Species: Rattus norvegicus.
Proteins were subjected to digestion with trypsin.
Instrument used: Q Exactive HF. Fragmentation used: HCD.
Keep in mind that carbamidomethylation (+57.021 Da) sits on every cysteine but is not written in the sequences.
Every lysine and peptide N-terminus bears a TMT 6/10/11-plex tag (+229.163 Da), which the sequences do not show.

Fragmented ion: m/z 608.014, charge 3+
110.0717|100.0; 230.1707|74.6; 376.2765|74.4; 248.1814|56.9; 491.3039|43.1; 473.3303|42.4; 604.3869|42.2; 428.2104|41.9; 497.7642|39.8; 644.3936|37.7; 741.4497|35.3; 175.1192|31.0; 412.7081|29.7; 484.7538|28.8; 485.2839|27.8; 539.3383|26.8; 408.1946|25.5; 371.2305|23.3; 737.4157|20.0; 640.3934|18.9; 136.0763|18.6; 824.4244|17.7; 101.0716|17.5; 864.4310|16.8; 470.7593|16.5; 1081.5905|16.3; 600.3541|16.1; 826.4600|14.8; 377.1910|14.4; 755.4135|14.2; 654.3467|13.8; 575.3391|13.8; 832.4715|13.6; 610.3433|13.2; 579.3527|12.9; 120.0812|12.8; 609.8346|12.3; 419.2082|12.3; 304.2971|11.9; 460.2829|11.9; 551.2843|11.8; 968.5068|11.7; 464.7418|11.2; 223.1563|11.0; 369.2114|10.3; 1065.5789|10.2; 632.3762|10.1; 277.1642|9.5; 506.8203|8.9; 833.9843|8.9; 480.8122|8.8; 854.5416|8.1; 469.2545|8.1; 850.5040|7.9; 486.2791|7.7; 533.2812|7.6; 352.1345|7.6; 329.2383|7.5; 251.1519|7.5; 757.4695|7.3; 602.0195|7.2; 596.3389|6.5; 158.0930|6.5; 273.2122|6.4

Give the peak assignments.
* 110.0717 = imm. H
* 230.1707 = cleaved tag
* 376.2765 = y1
* 491.3039 = y2
* 604.3869 = y3
* 428.2104 = b6^2+
* 741.4497 = y4
* 484.7538 = b7^2+
* 371.2305 = y4^2+
* 737.4157 = y11-H2O^2+
* 1081.5905 = b8
* 654.3467 = b4
* 609.8346 = b9^2+
* 419.2082 = b6-H2O^2+
* 968.5068 = b7
* 854.5416 = y5
* 602.0195 = precursor-H2O^3+

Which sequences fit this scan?
TAHDSNILHIDK
ID confidence: 0.99
Alternatives: none close

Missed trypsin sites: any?
Missed cleavages: none.

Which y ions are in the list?
y1, y2, y3, y4 and y5.